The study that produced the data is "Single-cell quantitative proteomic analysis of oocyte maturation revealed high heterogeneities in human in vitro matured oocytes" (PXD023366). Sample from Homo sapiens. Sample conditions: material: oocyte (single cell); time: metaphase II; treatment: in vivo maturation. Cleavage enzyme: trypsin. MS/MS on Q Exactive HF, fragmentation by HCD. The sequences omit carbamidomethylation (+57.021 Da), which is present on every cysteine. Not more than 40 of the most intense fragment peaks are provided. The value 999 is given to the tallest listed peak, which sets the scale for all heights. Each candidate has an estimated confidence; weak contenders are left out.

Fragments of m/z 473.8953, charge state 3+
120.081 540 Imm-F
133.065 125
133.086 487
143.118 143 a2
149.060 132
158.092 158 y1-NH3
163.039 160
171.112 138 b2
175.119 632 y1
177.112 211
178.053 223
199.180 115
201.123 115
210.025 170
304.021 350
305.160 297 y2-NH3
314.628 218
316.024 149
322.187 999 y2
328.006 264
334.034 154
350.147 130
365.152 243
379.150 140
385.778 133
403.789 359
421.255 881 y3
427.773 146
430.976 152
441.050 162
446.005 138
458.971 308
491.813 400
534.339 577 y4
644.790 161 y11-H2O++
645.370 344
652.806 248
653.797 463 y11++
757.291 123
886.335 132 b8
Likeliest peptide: LGPCSFAELVFR with an aluminium ion in place of three protons (+23.958 Da) (unlocalised)
Probability: 90%